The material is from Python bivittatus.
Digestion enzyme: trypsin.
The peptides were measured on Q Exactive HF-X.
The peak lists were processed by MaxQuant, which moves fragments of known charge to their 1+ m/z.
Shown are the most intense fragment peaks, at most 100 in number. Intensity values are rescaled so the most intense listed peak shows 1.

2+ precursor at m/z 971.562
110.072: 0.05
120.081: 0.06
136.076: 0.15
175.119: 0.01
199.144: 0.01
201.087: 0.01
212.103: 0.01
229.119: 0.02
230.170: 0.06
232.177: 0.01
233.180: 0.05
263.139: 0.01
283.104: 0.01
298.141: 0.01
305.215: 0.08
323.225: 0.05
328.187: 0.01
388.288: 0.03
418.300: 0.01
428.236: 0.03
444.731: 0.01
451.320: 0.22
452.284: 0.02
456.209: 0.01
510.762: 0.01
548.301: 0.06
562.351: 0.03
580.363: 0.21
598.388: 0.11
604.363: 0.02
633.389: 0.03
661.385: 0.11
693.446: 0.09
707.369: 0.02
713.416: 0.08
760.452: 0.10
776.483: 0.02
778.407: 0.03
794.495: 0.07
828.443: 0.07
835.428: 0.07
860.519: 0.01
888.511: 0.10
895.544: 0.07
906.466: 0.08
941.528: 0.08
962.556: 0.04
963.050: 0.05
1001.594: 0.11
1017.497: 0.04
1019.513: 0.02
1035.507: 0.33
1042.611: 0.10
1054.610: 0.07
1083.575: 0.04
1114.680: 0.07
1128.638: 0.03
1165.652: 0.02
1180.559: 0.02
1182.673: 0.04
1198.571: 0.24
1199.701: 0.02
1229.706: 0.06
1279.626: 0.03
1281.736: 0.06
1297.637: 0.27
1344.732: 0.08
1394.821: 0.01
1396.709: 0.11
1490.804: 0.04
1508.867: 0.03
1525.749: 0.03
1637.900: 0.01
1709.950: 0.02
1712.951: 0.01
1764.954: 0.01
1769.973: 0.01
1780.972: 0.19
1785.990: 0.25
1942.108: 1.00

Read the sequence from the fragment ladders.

Precursor record: m/z 971.562 | charge 2+ | neutral mass 1941.109 Da.

We read the y series from the C-terminus, starting from water plus a proton (19.018):
y1 451.320: +432.302 = K(+304.21)
y2 598.388: +147.068 = F
y3 713.416: +115.028 = D
y4 828.443: +115.027 = D
y5 941.528: +113.085 = L/I
y6 1054.610: +113.082 = L/I
y7 1182.673: +128.063 = Q
y8 1281.736: +99.063 = V
y9 1394.821: +113.085 = L/I
y10 1508.867: +114.046 = N
From: last y ion; to: whole peptide (MH+); difference: 433.25 = E with the terminal +304.21

b series, N-terminal end first, starting from the mass of a proton (1.007):
b2 548.301: +547.294 = a gap that could be D + Q, or E + N, or G + W, after taking off the terminal +304.21
b3 661.385: +113.084 = L/I
b4 760.452: +99.067 = V
b5 888.511: +128.059 = Q
b6 1001.594: +113.083 = L/I
b7 1114.680: +113.086 = L/I
b8 1229.706: +115.026 = D
b9 1344.732: +115.026 = D
Difference between MH+ less water and the last b ion: 579.37 = a gap that could be F + K(+304.21)

The peptide matched here is (tmtpro)-ENIVQLIDDFK(tmtpro); its mass is calculated as 1941.107 Da. The mass differences alone cannot distinguish L from I.

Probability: 0.99
Annotated peaks:
  120.08 immonium F
  305.22 cleaved tag
  451.32 y1
  548.30 b2
  598.39 y2
  633.39 a3
  661.39 b3
  713.42 y3
  760.45 b4
  828.44 y4
  860.52 a5
  888.51 b5
  941.53 y5
  962.56 precursor-H2O++
  963.05 precursor-NH3++
  1001.59 b6
  1054.61 y6
  1114.68 b7
  1165.65 y7-NH3
  1182.67 y7
  1229.71 b8
  1281.74 y8
  1344.73 b9
  1394.82 y9
  1508.87 y10
  1942.11 precursor